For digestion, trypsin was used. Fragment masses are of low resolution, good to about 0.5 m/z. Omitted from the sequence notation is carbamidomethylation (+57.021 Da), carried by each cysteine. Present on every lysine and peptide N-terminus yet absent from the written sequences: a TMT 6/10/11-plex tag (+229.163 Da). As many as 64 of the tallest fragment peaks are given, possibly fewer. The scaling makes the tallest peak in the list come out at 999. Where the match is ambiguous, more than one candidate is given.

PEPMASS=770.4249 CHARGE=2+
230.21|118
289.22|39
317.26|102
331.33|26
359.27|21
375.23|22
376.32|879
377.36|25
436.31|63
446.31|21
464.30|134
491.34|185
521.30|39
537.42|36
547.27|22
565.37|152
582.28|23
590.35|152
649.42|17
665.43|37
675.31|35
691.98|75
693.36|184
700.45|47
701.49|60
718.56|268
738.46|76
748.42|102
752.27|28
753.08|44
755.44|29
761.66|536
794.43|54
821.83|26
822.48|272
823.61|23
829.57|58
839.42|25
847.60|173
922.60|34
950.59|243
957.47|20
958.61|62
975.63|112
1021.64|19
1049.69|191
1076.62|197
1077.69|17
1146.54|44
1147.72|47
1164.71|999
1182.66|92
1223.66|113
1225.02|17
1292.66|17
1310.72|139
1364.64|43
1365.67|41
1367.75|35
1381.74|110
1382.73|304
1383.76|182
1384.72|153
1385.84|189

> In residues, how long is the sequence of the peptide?
Peptide length = 9 residues.

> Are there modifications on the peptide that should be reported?
Modifications to report: none.

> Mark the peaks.
- y1, 376.32
- y2, 491.34
- y3, 590.35
- y4, 718.56
- y5, 847.60
- y6, 975.63
- y7, 1076.62
- y8, 1223.66
- b1, 317.26
- b2, 464.30
- b3, 565.37
- b4, 693.36
- b5, 822.48
- b6, 950.59
- b7, 1049.69
- b8, 1164.71
- y1-NH3, 359.27
- y4-H2O, 700.45
- y4-NH3, 701.49
- y5-H2O, 829.57
- y6-H2O, 957.47
- y6-NH3, 958.61
- b2-H2O, 446.31
- b3-H2O, 547.27
- b8-H2O, 1146.54
- b8-NH3, 1147.72
- a1, 289.22
- a2, 436.31
- a3, 537.42
- a4, 665.43
- a5, 794.43
- a6, 922.60
- a7, 1021.64
- prec-H2O^2, 761.66
- y1 13C, 377.36
- b5 13C, 823.61
- y7 13C, 1077.69

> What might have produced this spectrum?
{"SFTQEQVDK": "99%"}

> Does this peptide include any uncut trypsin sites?
It has none.

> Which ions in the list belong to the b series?
b1, b2, b3, b4, b5, b6, b7 and b8.

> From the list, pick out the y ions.
y1, y2, y3, y4, y5, y6, y7 and y8.

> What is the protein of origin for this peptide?
Bifunctional aldehyde-alcohol dehydrogenase AdhE (adhE, P0A9Q8), residues 25 to 33.